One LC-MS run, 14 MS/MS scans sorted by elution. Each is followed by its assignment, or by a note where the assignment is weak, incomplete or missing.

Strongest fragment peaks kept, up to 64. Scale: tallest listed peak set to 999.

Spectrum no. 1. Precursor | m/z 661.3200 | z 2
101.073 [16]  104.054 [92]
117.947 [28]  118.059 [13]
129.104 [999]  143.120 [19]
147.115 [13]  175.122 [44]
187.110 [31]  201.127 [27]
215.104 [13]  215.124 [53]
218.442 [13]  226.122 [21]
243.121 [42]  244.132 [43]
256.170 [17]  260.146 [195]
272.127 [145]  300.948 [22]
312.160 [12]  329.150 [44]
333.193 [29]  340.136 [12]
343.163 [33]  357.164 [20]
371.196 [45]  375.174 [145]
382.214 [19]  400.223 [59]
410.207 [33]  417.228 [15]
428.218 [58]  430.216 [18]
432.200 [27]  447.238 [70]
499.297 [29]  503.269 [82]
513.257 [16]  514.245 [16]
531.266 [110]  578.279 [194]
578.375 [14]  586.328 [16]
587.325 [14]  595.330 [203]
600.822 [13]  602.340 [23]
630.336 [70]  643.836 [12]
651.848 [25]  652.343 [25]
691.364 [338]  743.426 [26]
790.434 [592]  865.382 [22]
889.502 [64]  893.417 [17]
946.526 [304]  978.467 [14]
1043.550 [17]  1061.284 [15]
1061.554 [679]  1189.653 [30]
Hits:
#1 DVQITGDDAMQK picked at isotope +1: 25%
#2 another sequence or form: 75%
Identified fragments: immonium Q at 101.073 | immonium M at 104.054 | y_1-H2O at 129.104 | y_1 at 147.115 | a_2 at 187.110 | b_2 at 215.104 | b_3 at 343.163 | y_8 at 865.382 | y_9 at 978.467

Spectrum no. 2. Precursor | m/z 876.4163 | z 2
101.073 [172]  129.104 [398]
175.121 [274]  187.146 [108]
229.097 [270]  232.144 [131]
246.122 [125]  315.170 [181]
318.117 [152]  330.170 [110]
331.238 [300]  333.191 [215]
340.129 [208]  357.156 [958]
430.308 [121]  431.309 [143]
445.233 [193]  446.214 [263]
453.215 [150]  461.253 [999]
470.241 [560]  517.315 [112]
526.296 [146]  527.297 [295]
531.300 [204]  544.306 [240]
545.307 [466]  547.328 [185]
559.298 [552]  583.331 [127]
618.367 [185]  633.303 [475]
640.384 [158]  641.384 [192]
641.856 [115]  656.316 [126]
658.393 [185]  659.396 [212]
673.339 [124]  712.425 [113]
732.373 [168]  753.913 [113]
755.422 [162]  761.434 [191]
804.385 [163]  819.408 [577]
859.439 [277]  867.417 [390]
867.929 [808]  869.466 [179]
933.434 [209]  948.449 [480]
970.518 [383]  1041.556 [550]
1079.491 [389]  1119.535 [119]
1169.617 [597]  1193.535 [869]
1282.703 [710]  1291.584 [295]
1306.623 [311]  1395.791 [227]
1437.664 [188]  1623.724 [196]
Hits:
#1 KGEMINMESVGN[Deamidated]GQTR: 99%
Identified fragments: immonium Q at 101.073 | y_1 at 175.121 | b_3 at 315.170 | internal GEM at 318.117 | b_4 at 446.214 | y_4 at 461.253 | a_5 at 531.300 | b_5 at 559.298 | y_6 at 633.303 | b_6-NH3 at 656.316 | b_6 at 673.339 | y_7 at 732.373 | b_7 at 804.385 | y_8 at 819.408 | p-H2O++ at 867.417 | b_8 at 933.434 | y_9 at 948.449 | y_10 at 1079.491 | b_10 at 1119.535 | y_11 at 1193.535 | b_12 at 1291.584 | y_12 at 1306.623 | y_13 at 1437.664 | y_15 at 1623.724

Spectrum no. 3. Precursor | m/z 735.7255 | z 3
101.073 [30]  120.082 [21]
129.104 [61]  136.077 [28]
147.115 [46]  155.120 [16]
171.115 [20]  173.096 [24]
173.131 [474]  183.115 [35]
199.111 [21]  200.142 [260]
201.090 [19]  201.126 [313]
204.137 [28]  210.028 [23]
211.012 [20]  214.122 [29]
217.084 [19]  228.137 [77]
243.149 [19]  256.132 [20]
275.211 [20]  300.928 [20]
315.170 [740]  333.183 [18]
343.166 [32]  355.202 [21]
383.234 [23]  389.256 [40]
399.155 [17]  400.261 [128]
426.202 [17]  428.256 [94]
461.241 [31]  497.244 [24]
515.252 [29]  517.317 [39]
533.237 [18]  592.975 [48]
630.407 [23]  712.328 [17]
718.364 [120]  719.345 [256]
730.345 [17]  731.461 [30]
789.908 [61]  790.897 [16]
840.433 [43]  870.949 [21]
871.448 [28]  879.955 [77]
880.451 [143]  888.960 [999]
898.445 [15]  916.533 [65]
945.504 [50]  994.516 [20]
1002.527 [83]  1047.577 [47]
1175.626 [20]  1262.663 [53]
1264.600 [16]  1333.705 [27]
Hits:
#1 TVNIPTGSTASQMGQTLQNKK picked at isotope +1: 99%
Identified fragments: immonium Q at 101.073 | y_1-H2O at 129.104 | y_1 at 147.115 | internal PT-CO at 171.115 | internal TA at 173.096 | a_2 at 173.131 | b_2-H2O at 183.115 | internal PT at 199.111 | internal NI-CO at 200.142 | b_2 at 201.126 | internal VN at 214.122 | internal NI at 228.137 | internal NK at 243.149 | internal PTG at 256.132 | y_2 at 275.211 | b_3 at 315.170 | internal PTGS at 343.166 | y_3 at 389.256 | a_4 at 400.261 | b_4 at 428.256 | internal PTGSTA at 515.252 | y_4 at 517.317 | y_5 at 630.407 | y_15++ at 789.908 | y_16++ at 840.433 | y_17-H2O++ at 879.955 | y_17-NH3++ at 880.451 | y_17++ at 888.960 | y_8 at 916.533 | y_18++ at 945.504 | y_19++ at 1002.527 | y_9 at 1047.577 | y_10 at 1175.626 | y_11 at 1262.663 | y_12 at 1333.705

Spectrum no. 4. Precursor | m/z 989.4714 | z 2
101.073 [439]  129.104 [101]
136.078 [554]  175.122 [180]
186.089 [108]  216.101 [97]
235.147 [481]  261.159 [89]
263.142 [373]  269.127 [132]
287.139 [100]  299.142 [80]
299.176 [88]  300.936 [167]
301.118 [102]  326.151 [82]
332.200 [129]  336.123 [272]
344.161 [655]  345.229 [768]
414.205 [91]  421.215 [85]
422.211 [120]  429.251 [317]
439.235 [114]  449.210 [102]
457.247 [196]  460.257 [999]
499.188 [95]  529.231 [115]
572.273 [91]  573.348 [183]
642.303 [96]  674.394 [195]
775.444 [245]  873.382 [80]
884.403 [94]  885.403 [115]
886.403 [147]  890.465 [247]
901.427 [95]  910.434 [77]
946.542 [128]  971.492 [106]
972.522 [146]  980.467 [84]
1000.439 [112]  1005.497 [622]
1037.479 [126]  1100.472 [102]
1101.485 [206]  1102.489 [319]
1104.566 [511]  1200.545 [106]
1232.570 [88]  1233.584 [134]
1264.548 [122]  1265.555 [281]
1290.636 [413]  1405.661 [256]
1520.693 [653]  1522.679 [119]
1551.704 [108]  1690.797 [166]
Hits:
#1 ASQGIDDGEVDDTTIN[Deamidated]GLR picked at isotope +1: 70%
#2 another sequence or form: 30%
Identified fragments: immonium Q at 101.073 | y_1 at 175.122 | internal QG at 186.089 | internal SQ at 216.101 | b_3-H2O at 269.127 | b_3 at 287.139 | internal QGI at 299.176 | b_4-H2O at 326.151 | b_4 at 344.161 | y_3 at 345.229 | internal QGID at 414.205 | a_5 at 429.251 | b_5-H2O at 439.235 | b_5 at 457.247 | y_4 at 460.257 | b_6 at 572.273 | y_5 at 573.348 | y_6 at 674.394 | y_7 at 775.444 | y_8 at 890.465 | y_17-NH3++ at 901.427 | p-NH3++ at 980.467 | y_9 at 1005.497 | y_10 at 1104.566 | y_12 at 1290.636 | y_13 at 1405.661 | y_14 at 1520.693 | y_16 at 1690.797

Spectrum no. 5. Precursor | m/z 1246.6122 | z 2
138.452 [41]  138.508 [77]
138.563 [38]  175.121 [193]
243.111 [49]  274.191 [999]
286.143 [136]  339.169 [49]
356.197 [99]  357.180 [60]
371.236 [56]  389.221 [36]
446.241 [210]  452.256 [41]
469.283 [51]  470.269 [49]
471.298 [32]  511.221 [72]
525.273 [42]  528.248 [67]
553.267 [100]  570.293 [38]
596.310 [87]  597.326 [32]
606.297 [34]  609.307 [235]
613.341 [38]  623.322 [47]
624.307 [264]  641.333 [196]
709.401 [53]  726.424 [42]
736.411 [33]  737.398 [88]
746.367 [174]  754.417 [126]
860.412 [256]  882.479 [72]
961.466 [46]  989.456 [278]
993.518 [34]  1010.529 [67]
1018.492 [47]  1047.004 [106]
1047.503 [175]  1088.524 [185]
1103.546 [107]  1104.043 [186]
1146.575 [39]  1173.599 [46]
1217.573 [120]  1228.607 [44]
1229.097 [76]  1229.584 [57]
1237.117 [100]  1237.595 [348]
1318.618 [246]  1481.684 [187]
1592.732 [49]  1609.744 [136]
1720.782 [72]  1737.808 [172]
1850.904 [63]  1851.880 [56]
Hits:
#1 IGDIGNAIQQYTEVENHYGDVR picked at isotope +1: 99%
Identified fragments: y_1 at 175.121 | internal GNA at 243.111 | y_2 at 274.191 | b_3 at 286.143 | internal IGNA at 356.197 | y_3 at 389.221 | y_4 at 446.241 | b_6-NH3 at 553.267 | b_6 at 570.293 | y_5 at 609.307 | a_7 at 613.341 | b_7-H2O at 623.322 | b_7-NH3 at 624.307 | b_7 at 641.333 | a_8 at 726.424 | b_8-H2O at 736.411 | b_8-NH3 at 737.398 | y_6 at 746.367 | b_8 at 754.417 | y_7 at 860.412 | b_9 at 882.479 | y_16++ at 961.466 | y_8 at 989.456 | b_10-NH3 at 993.518 | b_10 at 1010.529 | y_17++ at 1018.492 | y_18++ at 1047.004 | y_18++ iso1 at 1047.503 | y_9 at 1088.524 | y_19++ at 1103.546 | y_19++ iso1 at 1104.043 | b_11 at 1173.599 | y_10 at 1217.573 | p-NH3++ at 1237.595 | y_11 at 1318.618 | y_12 at 1481.684 | y_13 at 1609.744 | y_14-NH3 at 1720.782 | y_14 at 1737.808 | y_15 at 1850.904

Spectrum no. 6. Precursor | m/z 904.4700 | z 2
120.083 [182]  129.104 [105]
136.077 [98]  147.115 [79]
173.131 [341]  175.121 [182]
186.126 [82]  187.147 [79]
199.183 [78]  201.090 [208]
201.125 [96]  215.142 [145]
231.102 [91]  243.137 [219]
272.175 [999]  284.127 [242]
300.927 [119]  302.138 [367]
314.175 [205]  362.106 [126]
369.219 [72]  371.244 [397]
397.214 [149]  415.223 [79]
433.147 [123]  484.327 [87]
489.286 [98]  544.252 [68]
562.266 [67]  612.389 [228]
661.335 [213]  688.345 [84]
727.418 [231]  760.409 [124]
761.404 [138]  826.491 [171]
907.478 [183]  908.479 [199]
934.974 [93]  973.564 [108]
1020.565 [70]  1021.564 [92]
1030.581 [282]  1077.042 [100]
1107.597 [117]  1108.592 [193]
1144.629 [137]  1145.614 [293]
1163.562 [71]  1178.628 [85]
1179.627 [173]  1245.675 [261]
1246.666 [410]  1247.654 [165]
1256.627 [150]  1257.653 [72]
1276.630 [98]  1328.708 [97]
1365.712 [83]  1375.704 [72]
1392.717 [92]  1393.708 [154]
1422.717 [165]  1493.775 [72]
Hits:
#1 AETLM[Oxidation]TNGFVDQIVPR picked at isotope +1: 95%
Identified fragments: immonium F at 120.083 | y_1 at 175.121 | internal TL-CO at 187.147 | b_2 at 201.090 | internal TL at 215.142 | internal ET at 231.102 | y_2 at 272.175 | b_3-H2O at 284.127 | b_3 at 302.138 | y_3 at 371.244 | b_4-H2O at 397.214 | b_4 at 415.223 | y_4 at 484.327 | b_5-H2O at 544.252 | b_5 at 562.266 | y_5 at 612.389 | y_12-NH3++ at 688.345 | y_6 at 727.418 | y_7 at 826.491 | y_8 at 973.564 | y_9 at 1030.581 | y_10 at 1144.629 | y_11 at 1245.675 | y_12-CH4SO at 1328.708 | y_12 at 1392.717

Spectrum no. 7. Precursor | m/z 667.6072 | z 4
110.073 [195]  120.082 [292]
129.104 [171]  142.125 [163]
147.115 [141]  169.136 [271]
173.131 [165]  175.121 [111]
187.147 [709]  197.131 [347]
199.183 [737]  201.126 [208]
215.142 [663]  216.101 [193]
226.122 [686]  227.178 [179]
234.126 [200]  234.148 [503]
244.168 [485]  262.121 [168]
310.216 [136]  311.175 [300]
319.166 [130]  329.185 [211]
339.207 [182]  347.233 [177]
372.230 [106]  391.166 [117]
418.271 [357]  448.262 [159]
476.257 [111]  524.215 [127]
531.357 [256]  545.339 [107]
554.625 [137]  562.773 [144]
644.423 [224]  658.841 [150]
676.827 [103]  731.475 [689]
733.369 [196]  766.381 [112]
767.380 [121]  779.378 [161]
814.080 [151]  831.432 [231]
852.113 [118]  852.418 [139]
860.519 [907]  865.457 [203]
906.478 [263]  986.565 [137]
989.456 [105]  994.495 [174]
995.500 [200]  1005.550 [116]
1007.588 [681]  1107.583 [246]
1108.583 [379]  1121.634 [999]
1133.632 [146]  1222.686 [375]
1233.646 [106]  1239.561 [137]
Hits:
#1 IIDAAHEVGVPVILSYHDFNMTPK picked at isotope +1: 90%
Identified fragments: immonium H at 110.073 | immonium F at 120.082 | y_1-H2O at 129.104 | y_1 at 147.115 | a_2 at 199.183 | b_2 at 227.178 | y_2 at 244.168 | internal PVI at 310.216 | b_6++ at 311.175 | y_4 at 476.257 | y_14+++ at 554.625 | y_11++ at 676.827 | y_12++ at 733.369 | y_22+++ at 814.080 | y_14++ at 831.432 | b_9 at 906.478 | y_8 at 989.456 | b_10 at 1005.550 | y_10 at 1239.561

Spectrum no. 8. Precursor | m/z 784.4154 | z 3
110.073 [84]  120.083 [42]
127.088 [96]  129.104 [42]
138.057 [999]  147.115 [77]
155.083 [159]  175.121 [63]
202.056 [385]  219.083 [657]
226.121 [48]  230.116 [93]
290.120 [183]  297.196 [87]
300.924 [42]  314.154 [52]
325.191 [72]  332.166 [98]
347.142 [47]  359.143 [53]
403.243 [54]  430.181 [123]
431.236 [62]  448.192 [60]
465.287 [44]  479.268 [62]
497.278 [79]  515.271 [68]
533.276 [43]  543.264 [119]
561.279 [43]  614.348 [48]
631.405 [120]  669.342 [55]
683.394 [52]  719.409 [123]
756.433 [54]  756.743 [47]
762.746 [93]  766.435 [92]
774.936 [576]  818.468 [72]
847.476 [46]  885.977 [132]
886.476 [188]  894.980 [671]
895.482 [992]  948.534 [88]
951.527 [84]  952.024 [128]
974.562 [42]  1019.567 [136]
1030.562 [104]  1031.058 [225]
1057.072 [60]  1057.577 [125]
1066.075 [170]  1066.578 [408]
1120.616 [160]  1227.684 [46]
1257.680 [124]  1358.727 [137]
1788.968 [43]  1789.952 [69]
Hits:
#1 AM[Oxidation]AGTIPSFVTHTATTDVLIMR picked at isotope +2: 99%
Identified fragments: immonium H at 110.073 | immonium F at 120.083 | b_2-CH4SO at 155.083 | y_1 at 175.121 | b_2 at 219.083 | b_3-CH4SO at 226.121 | internal AGT at 230.116 | b_3 at 290.120 | internal PSF-H2O at 314.154 | internal PSF at 332.166 | b_4 at 347.142 | b_5-H2O at 430.181 | internal PSFV at 431.236 | b_5 at 448.192 | b_6-CH4SO at 497.278 | b_6-H2O at 543.264 | b_6 at 561.279 | y_5 at 631.405 | internal PSFVTH at 669.342 | y_7 at 847.476 | y_16-H2O++ at 885.977 | y_16-H2O++ iso1 at 886.476 | y_16++ at 894.980 | y_16++ iso1 at 895.482 | y_8 at 948.534 | y_17++ at 951.527 | y_17++ iso1 at 952.024 | y_9 at 1019.567 | y_19++ at 1030.562 | y_19++ iso1 at 1031.058 | y_20-H2O++ at 1057.072 | y_20-H2O++ iso1 at 1057.577 | y_20++ at 1066.075 | y_20++ iso1 at 1066.578 | y_10 at 1120.616 | y_11 at 1257.680 | y_12 at 1358.727 | y_16 at 1788.968

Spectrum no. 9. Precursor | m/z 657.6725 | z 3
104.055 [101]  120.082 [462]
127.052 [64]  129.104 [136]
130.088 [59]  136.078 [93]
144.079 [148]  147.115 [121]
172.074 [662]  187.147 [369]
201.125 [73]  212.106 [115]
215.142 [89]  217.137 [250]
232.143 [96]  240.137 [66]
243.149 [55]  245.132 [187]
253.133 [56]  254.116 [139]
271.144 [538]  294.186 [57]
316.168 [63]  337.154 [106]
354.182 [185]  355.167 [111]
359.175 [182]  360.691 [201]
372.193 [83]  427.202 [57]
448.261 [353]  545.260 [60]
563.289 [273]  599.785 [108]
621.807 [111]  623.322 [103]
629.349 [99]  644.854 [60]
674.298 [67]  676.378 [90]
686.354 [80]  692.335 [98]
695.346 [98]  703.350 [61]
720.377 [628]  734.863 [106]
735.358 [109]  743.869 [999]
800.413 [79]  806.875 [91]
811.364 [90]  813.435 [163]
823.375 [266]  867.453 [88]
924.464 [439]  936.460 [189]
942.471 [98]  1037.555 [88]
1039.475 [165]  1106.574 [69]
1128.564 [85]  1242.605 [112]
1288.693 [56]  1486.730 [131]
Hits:
#1 NGVTIPFNWEHIN[Deamidated]GPFK: 99%
Identified fragments: immonium F at 120.082 | y_1-H2O at 129.104 | y_1-NH3 at 130.088 | a_2 at 144.079 | y_1 at 147.115 | b_2 at 172.074 | internal TI-CO at 187.147 | internal VT at 201.125 | internal TI at 215.142 | internal PF-CO at 217.137 | a_3 at 243.149 | internal PF at 245.132 | b_3-H2O at 253.133 | b_3-NH3 at 254.116 | b_3 at 271.144 | y_2 at 294.186 | b_4-H2O at 354.182 | b_4-NH3 at 355.167 | internal PFN at 359.175 | b_4 at 372.193 | y_4 at 448.261 | internal PFNW at 545.260 | y_5 at 563.289 | y_10++ at 621.807 | internal PFNWE at 674.298 | y_6 at 676.378 | y_11++ at 695.346 | y_12-H2O++ at 734.863 | y_12-NH3++ at 735.358 | y_12++ at 743.869 | y_13++ at 800.413 | internal PFNWEH at 811.364 | y_7 at 813.435 | y_8-H2O at 924.464 | y_9 at 1128.564 | y_10 at 1242.605 | y_12 at 1486.730

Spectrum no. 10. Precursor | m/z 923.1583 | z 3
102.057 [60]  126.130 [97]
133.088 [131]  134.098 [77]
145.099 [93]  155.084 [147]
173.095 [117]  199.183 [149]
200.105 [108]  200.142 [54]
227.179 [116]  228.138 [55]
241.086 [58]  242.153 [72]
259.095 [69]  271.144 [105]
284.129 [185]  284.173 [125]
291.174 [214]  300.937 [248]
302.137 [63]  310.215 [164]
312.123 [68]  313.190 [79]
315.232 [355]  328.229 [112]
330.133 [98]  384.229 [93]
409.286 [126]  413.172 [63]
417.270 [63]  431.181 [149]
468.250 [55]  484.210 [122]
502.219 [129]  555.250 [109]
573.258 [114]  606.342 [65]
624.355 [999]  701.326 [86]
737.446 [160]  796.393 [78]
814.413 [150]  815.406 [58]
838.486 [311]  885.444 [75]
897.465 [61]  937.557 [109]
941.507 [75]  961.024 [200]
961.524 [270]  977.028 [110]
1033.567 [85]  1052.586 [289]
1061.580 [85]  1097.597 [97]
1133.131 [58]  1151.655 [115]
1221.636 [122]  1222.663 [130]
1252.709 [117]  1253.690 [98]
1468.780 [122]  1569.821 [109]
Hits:
#1 ATEEAAQLAAQLTSETVDVTLPGSVHK picked at isotope +1: 99%
Identified fragments: immonium E at 102.057 | a_2 at 145.099 | b_2-H2O at 155.084 | b_2 at 173.095 | internal AQ at 200.105 | internal EE-H2O at 241.086 | internal QL at 242.153 | internal EE at 259.095 | internal AAQ at 271.144 | b_3-H2O at 284.129 | y_2 at 284.173 | b_3 at 302.137 | internal EEA-H2O at 312.123 | internal AQL at 313.190 | internal EEA at 330.133 | internal AAQL at 384.229 | b_4-H2O at 413.172 | b_4 at 431.181 | b_5-H2O at 484.210 | b_5 at 502.219 | b_6-H2O at 555.250 | b_6 at 573.258 | y_6-H2O at 606.342 | y_6 at 624.355 | b_7 at 701.326 | y_7 at 737.446 | b_8-H2O at 796.393 | y_8 at 838.486 | b_9 at 885.444 | y_9 at 937.557 | y_18++ at 941.507 | y_19++ at 977.028 | y_20++ at 1033.567 | y_10 at 1052.586 | y_21++ at 1097.597 | y_22++ at 1133.131 | y_11 at 1151.655 | y_12 at 1252.709 | y_14 at 1468.780 | y_15 at 1569.821

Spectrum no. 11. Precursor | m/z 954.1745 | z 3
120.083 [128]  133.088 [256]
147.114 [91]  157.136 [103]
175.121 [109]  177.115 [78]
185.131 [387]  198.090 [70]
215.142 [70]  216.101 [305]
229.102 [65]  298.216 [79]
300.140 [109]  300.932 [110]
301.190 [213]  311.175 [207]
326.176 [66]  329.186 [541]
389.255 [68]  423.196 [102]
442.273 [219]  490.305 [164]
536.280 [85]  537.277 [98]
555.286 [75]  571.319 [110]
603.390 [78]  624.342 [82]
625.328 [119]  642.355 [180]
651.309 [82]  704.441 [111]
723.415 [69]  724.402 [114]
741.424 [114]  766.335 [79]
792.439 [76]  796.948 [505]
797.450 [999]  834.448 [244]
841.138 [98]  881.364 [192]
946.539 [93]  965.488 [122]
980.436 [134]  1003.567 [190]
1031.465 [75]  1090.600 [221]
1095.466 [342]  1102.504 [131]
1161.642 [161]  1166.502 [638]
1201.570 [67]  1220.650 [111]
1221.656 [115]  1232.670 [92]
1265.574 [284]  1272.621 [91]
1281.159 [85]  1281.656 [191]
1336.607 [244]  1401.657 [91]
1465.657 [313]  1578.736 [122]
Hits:
#1 IALPDLLGEHDFASFAASGNQTITTIR picked at isotope +2: 90%
Identified fragments: immonium F at 120.083 | a_2 at 157.136 | y_1 at 175.121 | b_2 at 185.131 | internal ASG-H2O at 198.090 | internal ASG at 216.101 | b_3 at 298.216 | internal LPD at 326.176 | y_3 at 389.255 | y_4 at 490.305 | y_5 at 603.390 | internal PDLLGE at 625.328 | y_6 at 704.441 | y_8 at 946.539 | y_9 at 1003.567 | y_10 at 1090.600 | y_11 at 1161.642 | y_12 at 1232.670 | y_24-NH3++ at 1272.621 | y_24++ at 1281.159 | y_24++ iso1 at 1281.656

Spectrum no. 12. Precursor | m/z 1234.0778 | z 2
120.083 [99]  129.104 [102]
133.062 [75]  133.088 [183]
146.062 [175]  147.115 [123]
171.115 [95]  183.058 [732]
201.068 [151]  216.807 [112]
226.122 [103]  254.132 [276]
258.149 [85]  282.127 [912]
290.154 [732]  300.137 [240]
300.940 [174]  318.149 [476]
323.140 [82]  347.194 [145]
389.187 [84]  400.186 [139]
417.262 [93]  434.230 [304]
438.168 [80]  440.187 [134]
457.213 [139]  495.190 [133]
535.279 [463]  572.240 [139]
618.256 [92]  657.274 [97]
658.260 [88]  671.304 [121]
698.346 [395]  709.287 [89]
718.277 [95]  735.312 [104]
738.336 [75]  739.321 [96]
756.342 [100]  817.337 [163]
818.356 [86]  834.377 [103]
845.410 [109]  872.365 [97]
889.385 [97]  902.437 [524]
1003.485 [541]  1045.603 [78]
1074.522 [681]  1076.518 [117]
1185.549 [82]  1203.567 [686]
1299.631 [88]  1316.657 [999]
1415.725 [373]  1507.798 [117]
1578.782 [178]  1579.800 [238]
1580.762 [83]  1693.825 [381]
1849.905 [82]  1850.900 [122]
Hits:
#1 W[Dioxidation]VANDGVDYVLEATGFYTSAEK: 90%
Identified fragments: immonium F at 120.083 | y_1-H2O at 129.104 | y_1 at 147.115 | internal VA at 171.115 | y_2-H2O at 258.149 | a_2 at 290.154 | b_2-H2O at 300.137 | b_2 at 318.149 | y_3 at 347.194 | b_3 at 389.187 | internal VAND at 400.186 | y_4 at 434.230 | y_5 at 535.279 | b_5 at 618.256 | b_6-H2O at 657.274 | b_6-NH3 at 658.260 | y_6 at 698.346 | b_7-H2O at 756.342 | y_7 at 845.410 | b_8 at 889.385 | y_8 at 902.437 | y_9 at 1003.485 | y_10 at 1074.522 | y_11-H2O at 1185.549 | y_11 at 1203.567 | y_12-NH3 at 1299.631 | y_12 at 1316.657 | y_13 at 1415.725 | y_14 at 1578.782 | y_15 at 1693.825 | y_17 at 1849.905 | y_17 iso1 at 1850.900

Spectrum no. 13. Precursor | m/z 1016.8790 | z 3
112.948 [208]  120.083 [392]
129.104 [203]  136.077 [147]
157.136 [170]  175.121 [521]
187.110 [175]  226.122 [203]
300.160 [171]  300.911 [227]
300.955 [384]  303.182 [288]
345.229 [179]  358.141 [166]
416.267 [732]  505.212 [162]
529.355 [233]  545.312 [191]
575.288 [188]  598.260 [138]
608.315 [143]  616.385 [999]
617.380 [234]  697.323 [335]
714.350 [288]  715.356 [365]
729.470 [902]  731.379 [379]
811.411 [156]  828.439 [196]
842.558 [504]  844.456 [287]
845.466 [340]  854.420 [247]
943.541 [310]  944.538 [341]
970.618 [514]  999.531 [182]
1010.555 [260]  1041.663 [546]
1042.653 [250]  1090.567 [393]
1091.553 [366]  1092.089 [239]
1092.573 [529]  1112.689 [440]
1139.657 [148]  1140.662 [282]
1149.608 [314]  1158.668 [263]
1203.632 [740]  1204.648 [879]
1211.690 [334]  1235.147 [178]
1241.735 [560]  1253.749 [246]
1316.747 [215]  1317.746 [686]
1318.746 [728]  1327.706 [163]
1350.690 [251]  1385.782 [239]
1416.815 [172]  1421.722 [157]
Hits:
#1 LLDEHPNVDGIFAGNDVEAAQILSLIQR picked at isotope +1: 90%
Identified fragments: immonium F at 120.083 | y_1 at 175.121 | internal VEA at 300.160 | y_2 at 303.182 | internal AGND at 358.141 | y_3 at 416.267 | y_4 at 529.355 | b_5 at 608.315 | y_5 at 616.385 | y_6 at 729.470 | y_7 at 842.558 | b_16++ at 854.420 | y_8 at 970.618 | y_9 at 1041.663 | y_10 at 1112.689 | y_11 at 1241.735 | b_12 at 1350.690 | b_13 at 1421.722

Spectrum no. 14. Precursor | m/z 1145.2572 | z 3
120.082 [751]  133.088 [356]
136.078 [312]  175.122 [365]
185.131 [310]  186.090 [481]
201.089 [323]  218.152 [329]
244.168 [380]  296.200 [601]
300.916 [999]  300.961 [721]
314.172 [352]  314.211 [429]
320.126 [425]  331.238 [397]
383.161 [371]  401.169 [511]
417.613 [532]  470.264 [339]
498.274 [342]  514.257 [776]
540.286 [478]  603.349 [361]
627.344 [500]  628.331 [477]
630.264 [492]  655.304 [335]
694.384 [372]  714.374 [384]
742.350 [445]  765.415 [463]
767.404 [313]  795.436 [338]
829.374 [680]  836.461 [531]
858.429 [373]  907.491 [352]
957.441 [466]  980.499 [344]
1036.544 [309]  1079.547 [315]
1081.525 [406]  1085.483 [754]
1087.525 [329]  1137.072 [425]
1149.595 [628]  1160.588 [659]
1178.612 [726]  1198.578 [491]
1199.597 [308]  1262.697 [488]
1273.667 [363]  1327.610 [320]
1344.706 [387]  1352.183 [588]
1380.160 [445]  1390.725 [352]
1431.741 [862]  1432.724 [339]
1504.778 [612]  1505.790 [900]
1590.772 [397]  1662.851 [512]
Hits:
#1 GDFFYVPAGTFHALGAGVLALEIQQSSDTTYR picked at isotope +2: 90%
Identified fragments: immonium F at 120.082 | immonium Y at 136.078 | y_1 at 175.122 | internal GAG at 186.090 | internal ALE at 314.172 | b_3 at 320.126 | y_4 at 540.286 | b_5 at 630.264 | y_5 at 655.304 | y_6 at 742.350 | y_7 at 829.374 | y_8 at 957.441 | y_9 at 1085.483 | y_10 at 1198.578 | y_11 at 1327.610 | y_26++ at 1352.183

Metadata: The sample: material: bacterial cells; medium: meat simulation medium; time: exponential growth phase. Enzyme: trypsin. Instrument: Q Exactive HF-X (fragmentation by HCD).